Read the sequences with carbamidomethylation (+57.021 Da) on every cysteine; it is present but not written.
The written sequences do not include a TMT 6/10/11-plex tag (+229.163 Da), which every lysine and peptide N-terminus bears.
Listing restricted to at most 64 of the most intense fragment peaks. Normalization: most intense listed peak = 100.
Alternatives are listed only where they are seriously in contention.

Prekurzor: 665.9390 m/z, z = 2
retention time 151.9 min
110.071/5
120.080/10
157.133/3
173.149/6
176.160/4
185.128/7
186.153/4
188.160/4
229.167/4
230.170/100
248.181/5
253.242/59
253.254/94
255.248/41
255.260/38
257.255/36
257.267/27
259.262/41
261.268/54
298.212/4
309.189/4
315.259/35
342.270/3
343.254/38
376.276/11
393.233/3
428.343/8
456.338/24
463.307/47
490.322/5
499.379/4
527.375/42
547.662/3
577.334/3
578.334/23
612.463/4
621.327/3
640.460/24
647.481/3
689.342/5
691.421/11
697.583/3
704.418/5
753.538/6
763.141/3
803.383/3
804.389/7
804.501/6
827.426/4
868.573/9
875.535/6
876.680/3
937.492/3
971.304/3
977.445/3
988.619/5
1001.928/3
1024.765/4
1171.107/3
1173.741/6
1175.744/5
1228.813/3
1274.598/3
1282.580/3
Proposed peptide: IIALIDSK (45%) / IAILIDSK (30%)
The peaks leave doubt about the order of one residue pair.
Measured neutral mass: 1329.863 Da
Marked peaks (best match): 376.28 y1, 463.31 y2, 578.33 y3, 691.42 y4, 804.50 y5, 875.54 y6, 988.62 y7, 343.25 b1, 456.34 b2, 527.38 b3, 640.46 b4, 753.54 b5, 868.57 b6, 315.26 a1, 428.34 a2, 499.38 a3, 612.46 a4, 298.21 internal IAL, 230.17 whole tag

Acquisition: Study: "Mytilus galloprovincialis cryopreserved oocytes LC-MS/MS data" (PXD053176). The sample material stems from Mytilus galloprovincialis. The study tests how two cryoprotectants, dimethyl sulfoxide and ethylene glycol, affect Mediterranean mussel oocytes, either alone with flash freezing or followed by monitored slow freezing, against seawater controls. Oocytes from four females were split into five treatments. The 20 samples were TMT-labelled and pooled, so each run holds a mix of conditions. Recorded for this sample: material: oocytes; multiplexed conditions: seawater control, DMSO 1.5 M, ethylene glycol 1.5 M, each cryoprotectant with flash freezing or monitored slow freezing; fraction: 7. Digested with trypsin. The instrument used was LTQ Orbitrap Elite.